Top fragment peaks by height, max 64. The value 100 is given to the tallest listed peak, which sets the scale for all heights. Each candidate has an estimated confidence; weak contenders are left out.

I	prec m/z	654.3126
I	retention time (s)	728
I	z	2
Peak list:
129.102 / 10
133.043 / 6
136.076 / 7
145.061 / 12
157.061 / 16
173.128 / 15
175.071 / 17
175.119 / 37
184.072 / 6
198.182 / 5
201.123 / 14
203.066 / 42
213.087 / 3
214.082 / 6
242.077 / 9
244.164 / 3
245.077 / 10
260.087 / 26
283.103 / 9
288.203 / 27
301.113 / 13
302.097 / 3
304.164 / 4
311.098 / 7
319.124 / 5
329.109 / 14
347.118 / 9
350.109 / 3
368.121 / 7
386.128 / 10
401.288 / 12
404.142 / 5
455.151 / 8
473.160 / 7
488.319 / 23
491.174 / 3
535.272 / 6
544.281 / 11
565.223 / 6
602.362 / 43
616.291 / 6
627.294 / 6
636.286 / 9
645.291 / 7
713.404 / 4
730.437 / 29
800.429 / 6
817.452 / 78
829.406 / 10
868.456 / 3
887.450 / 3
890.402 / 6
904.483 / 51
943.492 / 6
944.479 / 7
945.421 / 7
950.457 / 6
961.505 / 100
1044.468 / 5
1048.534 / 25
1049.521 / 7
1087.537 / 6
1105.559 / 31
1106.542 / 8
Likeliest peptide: SDGSGSSQNSILR (confidence 99%)
Elemental formula: C50H86N18O23
Bond coverage: 10 of 12
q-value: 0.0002
From protein: Putative RNA-binding protein 15B (Rbm15b, A0A2B4SXE0)
Protein's organism: Stylophora pistillata
Observed mass: 1306.611 Da
Order not fixed by the main ion series: S1-D2, S7-Q8
Annotated peaks: 175.119: y1 +R | 288.203: y2 +L | 401.288: y3 +I | 488.319: y4 +S | 602.362: y5 +N | 817.452: y7 +SQ | 904.483: y8 +S | 961.505: y9 +G | 1048.534: y10 +S | 1105.559: y11 +G | 203.066: b2 +SD | 260.087: b3 +G | 347.118: b4 +S | 404.142: b5 +G | 491.174: b6 +S | 800.429: y7-NH3 | 887.450: y8-NH3 | 943.492: y9-H2O | 944.479: y9-NH3 | 544.281: y11-H2O²⁺ | 242.077: b3-H2O | 329.109: b4-H2O | 386.128: b5-H2O | 473.160: b6-H2O | 175.071: a2 | 319.124: a4 | 145.061: internal GS | 173.128: internal SI-CO | 201.123: internal SI

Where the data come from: The sample originates from Stylophora pistillata. Proteolysis: trypsin. Dissociation method: HCD.